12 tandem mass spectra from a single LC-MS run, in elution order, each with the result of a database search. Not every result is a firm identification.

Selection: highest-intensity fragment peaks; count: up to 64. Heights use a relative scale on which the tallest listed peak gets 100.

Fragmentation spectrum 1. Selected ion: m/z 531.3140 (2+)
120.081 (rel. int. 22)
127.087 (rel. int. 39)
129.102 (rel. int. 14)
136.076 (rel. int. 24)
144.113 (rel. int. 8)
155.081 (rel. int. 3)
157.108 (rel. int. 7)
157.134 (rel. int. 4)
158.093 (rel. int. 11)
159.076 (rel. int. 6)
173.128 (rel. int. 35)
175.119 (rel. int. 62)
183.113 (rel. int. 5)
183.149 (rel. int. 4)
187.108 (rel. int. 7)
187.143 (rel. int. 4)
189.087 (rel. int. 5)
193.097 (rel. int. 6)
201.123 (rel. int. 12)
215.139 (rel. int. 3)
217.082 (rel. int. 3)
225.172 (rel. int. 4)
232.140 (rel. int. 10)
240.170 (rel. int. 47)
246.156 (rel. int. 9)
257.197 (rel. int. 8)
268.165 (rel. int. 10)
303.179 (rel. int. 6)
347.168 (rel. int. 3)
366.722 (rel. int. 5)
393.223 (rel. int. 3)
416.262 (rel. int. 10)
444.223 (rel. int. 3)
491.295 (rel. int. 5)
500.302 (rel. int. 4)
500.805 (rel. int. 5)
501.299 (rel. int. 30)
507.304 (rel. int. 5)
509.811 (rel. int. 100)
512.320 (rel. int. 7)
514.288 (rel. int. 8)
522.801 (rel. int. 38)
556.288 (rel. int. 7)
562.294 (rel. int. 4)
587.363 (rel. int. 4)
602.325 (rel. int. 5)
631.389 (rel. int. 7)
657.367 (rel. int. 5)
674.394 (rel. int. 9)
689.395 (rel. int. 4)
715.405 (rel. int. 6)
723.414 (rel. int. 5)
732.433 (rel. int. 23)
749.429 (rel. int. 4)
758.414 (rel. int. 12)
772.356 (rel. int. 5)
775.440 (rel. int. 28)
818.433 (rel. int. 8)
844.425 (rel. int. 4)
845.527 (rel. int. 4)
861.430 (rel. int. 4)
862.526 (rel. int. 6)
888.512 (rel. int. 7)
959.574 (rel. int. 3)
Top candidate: unidentified

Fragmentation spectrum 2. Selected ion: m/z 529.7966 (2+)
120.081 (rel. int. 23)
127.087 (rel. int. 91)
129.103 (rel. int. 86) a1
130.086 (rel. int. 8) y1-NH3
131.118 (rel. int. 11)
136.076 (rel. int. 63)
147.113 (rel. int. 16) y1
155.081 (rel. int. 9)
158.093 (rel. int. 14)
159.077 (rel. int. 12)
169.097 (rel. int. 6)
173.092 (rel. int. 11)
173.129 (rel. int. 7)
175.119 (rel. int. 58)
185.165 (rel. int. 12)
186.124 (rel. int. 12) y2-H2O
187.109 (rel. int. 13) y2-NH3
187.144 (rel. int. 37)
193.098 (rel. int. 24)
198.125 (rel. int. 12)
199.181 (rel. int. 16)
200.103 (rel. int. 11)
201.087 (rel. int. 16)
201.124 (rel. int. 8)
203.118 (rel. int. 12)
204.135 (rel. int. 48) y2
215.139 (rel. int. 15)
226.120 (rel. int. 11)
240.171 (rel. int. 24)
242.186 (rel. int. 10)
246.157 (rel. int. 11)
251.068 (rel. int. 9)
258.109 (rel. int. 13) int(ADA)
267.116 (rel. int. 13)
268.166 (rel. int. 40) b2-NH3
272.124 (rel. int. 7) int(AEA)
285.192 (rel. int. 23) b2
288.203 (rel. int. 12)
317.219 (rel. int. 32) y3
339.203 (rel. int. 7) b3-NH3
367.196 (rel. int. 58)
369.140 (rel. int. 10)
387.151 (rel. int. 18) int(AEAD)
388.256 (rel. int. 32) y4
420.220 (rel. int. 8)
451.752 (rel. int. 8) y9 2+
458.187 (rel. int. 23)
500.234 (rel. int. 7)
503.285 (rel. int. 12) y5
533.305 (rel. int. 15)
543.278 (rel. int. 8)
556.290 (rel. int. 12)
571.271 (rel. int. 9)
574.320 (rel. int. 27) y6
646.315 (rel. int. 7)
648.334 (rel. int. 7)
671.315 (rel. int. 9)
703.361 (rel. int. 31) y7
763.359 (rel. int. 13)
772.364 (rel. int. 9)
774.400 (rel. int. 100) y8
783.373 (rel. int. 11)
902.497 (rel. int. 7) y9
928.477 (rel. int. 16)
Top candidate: [Carbamyl]-LKAEADALGK 60%; alternatively LK[Carbamyl]AEADALGK 30%

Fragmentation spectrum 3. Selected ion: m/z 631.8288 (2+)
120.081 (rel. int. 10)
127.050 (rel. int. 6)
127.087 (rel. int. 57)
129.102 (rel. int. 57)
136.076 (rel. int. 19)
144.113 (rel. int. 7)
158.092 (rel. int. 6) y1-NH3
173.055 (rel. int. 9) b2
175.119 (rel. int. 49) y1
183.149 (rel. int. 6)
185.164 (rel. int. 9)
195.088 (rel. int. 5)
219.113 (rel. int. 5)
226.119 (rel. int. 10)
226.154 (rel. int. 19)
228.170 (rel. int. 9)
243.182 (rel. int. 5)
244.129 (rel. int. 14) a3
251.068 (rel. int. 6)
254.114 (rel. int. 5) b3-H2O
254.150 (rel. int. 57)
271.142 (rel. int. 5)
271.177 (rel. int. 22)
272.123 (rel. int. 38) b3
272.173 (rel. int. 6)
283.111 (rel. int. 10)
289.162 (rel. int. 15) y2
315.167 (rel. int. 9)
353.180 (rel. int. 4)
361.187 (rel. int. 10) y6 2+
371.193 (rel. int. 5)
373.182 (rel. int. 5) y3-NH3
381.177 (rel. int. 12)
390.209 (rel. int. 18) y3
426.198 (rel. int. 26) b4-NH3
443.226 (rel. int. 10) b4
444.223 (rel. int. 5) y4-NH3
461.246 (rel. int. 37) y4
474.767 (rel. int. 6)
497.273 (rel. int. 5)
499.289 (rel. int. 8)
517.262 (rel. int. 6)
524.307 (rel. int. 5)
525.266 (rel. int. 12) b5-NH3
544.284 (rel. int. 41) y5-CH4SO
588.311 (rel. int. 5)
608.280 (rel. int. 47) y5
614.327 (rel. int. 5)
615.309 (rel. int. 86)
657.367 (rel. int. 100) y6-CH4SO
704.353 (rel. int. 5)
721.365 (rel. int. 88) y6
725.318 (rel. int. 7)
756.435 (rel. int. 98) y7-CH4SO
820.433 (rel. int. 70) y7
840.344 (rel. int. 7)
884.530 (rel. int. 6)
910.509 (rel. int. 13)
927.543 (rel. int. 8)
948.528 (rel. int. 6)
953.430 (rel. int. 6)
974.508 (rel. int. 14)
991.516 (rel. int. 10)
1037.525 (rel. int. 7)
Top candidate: GDVK[Carbamyl]VIM[Oxidation]ATNR 90%
PTMs: carbamylation on K4 and oxidation on M7
Molecular formula: C51H91N17O18S

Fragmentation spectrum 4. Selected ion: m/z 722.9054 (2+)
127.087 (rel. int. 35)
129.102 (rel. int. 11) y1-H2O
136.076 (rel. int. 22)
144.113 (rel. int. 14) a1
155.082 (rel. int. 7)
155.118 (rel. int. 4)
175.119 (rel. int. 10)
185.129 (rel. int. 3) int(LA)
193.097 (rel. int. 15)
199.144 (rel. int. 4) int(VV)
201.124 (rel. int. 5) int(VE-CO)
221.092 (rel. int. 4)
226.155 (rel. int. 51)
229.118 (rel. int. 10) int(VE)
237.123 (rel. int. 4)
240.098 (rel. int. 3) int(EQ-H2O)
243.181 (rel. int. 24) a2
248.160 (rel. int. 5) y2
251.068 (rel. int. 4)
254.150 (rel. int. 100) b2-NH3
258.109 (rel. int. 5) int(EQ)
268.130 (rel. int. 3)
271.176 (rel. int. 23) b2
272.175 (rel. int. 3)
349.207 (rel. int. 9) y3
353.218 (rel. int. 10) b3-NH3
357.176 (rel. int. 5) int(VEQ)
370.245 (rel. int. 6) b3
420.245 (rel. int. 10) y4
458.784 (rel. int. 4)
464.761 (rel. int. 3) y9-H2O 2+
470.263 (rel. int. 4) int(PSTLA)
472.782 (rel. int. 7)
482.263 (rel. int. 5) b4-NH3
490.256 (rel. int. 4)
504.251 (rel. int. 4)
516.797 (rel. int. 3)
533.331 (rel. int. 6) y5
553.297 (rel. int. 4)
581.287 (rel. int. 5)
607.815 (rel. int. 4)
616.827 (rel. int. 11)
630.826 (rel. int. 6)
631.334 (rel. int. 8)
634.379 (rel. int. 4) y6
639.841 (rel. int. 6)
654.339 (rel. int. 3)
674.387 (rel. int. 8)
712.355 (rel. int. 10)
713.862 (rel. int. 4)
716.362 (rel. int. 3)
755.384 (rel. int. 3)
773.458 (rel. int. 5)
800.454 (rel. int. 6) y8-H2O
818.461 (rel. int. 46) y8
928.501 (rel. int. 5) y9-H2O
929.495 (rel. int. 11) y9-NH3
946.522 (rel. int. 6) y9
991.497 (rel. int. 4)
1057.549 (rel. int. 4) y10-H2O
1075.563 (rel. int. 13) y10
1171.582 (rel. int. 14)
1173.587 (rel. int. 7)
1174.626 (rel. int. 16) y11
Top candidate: K[Carbamyl]VVEQPSTLATTK 90%
PTMs: carbamylation on K1
Molecular formula: C62H109N17O22

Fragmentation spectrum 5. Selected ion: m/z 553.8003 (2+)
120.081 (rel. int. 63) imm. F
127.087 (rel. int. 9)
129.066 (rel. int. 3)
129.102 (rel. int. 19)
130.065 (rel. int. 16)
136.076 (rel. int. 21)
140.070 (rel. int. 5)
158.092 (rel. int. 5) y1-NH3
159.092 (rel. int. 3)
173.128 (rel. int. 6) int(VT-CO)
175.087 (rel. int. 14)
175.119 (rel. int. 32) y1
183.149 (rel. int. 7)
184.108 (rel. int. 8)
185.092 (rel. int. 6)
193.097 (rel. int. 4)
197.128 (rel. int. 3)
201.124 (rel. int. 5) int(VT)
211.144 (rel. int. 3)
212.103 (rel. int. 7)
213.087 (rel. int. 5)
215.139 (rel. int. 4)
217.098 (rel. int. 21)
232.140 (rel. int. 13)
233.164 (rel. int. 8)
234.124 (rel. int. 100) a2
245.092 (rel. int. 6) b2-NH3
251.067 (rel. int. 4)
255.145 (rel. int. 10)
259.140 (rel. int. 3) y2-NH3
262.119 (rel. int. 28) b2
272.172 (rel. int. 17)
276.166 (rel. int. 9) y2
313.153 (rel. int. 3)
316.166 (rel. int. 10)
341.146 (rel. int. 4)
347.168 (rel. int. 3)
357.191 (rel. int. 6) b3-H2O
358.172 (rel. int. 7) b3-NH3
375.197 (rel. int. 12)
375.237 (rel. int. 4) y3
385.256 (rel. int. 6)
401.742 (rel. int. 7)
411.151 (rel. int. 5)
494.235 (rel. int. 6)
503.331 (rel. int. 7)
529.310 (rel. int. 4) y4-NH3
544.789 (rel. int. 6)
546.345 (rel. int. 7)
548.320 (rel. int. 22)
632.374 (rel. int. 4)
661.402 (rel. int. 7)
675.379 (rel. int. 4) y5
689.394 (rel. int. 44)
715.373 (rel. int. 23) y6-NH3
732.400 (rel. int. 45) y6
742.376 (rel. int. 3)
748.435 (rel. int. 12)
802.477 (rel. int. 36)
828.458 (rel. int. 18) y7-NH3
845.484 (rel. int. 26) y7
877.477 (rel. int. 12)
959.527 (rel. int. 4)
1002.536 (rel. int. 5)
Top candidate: NFLGEK[Carbamyl]VTR 85%; alternatively something unlisted 15%
PTMs: carbamylation on K6
Molecular formula: C48H79N15O15

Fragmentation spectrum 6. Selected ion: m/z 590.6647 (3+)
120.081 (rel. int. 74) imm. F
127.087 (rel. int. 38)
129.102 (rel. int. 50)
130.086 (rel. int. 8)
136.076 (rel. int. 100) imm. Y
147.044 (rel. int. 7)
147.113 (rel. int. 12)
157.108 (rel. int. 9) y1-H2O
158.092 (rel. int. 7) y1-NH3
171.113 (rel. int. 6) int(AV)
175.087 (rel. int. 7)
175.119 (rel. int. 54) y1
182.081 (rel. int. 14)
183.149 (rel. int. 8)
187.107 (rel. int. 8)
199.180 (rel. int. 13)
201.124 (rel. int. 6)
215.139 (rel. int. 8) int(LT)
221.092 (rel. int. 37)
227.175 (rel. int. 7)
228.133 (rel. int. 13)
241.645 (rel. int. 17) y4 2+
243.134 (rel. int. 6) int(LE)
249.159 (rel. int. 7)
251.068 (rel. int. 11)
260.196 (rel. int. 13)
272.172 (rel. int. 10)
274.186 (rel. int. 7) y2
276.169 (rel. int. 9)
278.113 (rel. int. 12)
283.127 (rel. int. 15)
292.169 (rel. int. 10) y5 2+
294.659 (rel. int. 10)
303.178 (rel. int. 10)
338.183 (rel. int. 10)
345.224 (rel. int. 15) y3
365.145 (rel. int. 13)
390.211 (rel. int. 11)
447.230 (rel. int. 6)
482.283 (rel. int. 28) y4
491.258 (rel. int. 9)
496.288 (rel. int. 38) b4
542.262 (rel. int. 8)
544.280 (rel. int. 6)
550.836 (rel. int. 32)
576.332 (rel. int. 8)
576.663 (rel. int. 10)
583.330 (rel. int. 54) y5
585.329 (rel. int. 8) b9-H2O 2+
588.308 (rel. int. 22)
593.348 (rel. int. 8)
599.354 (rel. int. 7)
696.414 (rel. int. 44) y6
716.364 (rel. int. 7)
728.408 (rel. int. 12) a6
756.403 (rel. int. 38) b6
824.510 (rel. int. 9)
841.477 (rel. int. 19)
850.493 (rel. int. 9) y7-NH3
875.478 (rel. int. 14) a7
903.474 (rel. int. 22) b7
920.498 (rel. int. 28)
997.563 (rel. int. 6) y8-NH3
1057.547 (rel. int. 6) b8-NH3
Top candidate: RPLEPYFK[Carbamyl]LTHAVR 90%
PTMs: carbamylation on K8
Molecular formula: C82H128N24O20

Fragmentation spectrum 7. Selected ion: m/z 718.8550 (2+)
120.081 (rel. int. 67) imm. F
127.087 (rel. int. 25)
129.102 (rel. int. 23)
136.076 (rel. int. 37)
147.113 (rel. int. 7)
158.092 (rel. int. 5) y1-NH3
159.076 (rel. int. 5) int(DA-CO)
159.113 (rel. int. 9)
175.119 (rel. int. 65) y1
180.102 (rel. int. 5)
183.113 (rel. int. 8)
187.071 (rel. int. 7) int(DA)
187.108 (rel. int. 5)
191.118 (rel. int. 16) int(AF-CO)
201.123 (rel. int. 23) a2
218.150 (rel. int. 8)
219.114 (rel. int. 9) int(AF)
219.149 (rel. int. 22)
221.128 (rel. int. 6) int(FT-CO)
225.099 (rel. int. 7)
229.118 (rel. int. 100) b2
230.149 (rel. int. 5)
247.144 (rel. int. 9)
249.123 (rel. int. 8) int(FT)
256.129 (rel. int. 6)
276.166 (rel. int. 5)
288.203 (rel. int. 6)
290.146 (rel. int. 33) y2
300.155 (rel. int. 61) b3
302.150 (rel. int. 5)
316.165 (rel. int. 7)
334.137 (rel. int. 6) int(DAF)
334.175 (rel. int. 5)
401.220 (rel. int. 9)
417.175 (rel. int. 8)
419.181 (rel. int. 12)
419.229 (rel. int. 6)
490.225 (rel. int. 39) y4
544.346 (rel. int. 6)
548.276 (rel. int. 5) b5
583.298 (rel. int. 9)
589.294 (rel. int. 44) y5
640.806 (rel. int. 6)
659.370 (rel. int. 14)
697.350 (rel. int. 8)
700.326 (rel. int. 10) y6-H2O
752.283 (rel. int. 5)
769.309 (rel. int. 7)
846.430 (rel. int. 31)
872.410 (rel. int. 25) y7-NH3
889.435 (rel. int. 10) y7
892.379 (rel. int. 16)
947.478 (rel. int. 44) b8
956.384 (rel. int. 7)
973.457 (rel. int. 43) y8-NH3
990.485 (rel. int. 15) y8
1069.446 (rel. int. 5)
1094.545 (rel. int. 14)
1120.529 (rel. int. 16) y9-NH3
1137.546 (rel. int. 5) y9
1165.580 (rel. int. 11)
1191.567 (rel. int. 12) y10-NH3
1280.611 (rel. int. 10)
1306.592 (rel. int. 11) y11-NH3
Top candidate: IDAFTK[Carbamyl]EVAEDR 90%
PTMs: carbamylation on K6
Molecular formula: C61H97N17O23

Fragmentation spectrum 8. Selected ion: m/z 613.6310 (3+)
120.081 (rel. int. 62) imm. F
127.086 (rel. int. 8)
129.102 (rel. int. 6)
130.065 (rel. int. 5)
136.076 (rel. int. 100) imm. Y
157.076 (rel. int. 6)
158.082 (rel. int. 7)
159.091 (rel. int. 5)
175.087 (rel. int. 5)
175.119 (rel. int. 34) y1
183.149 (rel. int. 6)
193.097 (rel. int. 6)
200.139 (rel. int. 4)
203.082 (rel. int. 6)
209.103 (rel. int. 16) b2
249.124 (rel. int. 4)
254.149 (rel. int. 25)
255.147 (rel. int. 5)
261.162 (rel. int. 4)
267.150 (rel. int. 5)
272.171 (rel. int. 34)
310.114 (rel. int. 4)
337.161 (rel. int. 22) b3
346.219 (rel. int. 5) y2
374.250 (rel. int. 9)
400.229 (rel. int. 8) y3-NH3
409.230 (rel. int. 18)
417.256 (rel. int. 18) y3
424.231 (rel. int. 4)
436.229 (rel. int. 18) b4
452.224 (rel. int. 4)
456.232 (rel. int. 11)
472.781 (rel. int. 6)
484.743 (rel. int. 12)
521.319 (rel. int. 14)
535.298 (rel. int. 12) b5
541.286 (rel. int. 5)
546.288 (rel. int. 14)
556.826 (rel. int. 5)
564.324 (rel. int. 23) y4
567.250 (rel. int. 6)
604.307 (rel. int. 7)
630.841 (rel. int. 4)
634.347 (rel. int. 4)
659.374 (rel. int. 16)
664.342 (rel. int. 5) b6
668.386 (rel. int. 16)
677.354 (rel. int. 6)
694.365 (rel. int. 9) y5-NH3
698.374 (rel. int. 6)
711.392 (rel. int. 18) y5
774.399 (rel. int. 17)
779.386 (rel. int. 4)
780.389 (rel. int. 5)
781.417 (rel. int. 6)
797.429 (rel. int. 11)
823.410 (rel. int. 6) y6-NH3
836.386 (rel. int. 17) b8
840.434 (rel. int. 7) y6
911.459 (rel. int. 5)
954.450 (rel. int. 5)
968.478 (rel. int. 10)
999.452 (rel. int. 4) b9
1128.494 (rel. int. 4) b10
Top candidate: AHQVVEDGYEFFAK[Carbamyl]R 90%
PTMs: carbamylation on K14
Molecular formula: C83H119N23O25

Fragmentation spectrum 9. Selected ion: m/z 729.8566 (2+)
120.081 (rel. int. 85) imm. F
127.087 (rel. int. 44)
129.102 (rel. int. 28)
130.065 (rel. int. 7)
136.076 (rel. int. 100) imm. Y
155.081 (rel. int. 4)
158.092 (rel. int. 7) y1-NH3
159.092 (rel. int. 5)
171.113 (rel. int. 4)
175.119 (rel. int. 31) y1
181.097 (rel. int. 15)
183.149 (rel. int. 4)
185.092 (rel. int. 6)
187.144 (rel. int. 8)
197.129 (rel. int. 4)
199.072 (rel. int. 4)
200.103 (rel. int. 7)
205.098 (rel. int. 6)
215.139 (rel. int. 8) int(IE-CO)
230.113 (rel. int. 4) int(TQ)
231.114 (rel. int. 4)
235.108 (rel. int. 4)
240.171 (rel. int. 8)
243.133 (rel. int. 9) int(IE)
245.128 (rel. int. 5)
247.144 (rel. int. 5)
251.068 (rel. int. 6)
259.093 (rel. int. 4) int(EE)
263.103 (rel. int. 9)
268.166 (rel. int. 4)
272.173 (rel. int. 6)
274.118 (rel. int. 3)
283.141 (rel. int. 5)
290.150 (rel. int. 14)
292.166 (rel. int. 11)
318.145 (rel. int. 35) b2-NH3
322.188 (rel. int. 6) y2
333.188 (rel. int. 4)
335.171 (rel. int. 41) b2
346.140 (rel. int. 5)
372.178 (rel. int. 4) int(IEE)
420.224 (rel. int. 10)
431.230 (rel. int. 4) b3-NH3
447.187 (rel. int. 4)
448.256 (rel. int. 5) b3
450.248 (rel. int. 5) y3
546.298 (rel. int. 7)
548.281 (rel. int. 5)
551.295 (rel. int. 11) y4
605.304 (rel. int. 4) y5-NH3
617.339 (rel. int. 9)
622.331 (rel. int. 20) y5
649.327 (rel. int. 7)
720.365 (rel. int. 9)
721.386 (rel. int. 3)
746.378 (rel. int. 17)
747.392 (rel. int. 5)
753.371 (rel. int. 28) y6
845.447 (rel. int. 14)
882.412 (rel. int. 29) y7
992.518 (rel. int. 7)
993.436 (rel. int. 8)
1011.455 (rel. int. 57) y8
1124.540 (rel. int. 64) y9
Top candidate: YK[Carbamyl]IEEMATQFR 90%
PTMs: carbamylation on K2
Molecular formula: C64H99N17O20S

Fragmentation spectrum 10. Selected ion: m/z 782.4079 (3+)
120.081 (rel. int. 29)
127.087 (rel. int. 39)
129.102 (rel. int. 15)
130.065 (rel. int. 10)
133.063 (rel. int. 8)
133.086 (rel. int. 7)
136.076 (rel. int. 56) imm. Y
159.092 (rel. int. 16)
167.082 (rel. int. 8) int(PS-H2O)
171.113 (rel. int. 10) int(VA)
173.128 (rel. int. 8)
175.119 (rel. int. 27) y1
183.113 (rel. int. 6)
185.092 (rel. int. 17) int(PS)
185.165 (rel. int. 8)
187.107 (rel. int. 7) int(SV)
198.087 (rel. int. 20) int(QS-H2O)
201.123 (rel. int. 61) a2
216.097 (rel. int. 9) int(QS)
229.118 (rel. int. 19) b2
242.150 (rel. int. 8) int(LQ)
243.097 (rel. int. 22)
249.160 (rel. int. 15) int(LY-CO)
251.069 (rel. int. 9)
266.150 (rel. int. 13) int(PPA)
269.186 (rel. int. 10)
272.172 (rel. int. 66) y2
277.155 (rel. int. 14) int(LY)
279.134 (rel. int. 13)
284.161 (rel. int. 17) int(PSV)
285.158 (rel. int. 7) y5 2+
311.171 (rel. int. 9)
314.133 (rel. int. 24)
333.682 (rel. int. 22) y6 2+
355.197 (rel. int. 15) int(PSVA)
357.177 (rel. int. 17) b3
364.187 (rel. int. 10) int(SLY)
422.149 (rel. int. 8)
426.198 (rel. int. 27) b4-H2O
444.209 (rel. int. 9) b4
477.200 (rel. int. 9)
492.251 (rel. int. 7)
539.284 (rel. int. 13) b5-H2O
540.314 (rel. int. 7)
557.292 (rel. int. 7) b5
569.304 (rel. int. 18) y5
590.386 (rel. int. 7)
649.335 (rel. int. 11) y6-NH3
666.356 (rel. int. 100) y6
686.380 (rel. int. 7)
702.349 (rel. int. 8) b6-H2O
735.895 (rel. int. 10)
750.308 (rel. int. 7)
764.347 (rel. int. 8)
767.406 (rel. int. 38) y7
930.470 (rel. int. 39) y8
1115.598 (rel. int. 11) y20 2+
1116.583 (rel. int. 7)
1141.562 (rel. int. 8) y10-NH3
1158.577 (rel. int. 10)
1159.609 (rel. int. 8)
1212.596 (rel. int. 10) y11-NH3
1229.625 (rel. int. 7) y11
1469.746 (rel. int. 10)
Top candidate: DLQSLYLPSVAGK[Carbamyl]YTPPAEPR 90%
PTMs: carbamylation on K13
Molecular formula: C106H165N27O33

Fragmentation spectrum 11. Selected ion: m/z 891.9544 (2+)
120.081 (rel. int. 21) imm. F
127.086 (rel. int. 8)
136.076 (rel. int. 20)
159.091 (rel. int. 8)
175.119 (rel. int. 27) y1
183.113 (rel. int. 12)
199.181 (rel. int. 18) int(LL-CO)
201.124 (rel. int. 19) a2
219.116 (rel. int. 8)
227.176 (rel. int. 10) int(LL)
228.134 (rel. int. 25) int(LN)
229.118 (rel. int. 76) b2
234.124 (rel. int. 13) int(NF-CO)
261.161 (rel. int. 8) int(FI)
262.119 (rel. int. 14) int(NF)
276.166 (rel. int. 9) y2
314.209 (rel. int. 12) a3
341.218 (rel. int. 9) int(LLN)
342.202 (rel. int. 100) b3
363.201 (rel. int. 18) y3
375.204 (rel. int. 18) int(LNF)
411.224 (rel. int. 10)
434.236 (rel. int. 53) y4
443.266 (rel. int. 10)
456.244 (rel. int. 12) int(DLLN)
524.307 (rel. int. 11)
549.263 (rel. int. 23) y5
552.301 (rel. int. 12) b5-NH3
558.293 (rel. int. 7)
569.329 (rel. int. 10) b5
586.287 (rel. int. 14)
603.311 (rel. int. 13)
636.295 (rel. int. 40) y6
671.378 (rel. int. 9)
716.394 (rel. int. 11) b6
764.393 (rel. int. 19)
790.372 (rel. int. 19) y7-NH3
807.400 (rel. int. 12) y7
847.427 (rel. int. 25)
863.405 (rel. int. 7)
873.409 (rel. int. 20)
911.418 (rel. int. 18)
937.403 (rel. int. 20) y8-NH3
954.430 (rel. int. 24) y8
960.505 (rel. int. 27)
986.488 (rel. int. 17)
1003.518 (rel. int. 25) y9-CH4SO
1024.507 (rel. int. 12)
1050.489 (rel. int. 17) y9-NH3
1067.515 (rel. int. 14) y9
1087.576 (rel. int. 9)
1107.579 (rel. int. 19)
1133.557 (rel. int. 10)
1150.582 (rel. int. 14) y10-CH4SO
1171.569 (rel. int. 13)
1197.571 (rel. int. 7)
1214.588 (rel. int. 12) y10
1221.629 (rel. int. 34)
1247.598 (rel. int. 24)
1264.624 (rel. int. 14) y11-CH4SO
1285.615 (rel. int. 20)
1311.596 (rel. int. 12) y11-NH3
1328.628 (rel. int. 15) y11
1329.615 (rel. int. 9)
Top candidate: IDLLNFIM[Oxidation]K[Carbamyl]SDASTR 90%
PTMs: oxidation on M8 and carbamylation on K9
Molecular formula: C76H127N21O26S

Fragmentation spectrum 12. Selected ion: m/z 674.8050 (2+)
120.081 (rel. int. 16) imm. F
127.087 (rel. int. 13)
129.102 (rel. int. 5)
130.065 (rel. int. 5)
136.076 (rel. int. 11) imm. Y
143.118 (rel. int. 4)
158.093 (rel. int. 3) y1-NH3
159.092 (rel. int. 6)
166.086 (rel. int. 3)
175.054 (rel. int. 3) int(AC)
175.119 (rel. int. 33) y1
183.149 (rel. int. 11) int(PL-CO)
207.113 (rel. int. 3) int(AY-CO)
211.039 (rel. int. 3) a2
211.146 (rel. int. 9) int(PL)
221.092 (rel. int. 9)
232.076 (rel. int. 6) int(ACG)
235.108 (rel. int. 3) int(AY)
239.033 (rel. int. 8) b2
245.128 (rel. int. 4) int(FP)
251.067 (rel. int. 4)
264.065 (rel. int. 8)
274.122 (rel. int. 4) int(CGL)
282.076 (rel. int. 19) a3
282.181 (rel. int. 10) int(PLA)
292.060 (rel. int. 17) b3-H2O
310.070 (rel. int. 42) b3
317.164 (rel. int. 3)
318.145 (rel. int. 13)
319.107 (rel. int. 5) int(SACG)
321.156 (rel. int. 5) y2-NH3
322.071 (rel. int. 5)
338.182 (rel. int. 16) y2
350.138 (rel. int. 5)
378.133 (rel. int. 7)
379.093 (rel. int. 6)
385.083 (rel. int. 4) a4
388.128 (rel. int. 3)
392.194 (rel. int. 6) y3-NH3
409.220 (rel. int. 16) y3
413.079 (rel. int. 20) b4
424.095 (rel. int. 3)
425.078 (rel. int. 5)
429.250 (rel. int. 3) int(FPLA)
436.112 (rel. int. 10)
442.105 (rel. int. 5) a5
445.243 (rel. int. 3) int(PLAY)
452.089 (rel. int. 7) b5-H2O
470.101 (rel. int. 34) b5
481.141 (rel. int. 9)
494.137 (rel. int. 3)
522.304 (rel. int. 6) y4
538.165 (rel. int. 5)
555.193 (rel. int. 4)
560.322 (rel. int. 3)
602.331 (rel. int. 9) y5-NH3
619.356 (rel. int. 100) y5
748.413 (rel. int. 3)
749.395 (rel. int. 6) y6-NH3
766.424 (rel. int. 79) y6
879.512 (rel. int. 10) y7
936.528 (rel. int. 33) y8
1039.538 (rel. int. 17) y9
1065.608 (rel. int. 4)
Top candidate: C[+47.9847]SACGLFPLAYR 40%; alternatively something unlisted 60%

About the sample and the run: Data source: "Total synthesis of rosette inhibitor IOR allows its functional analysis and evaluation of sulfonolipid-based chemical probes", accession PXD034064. The digestion used trypsin.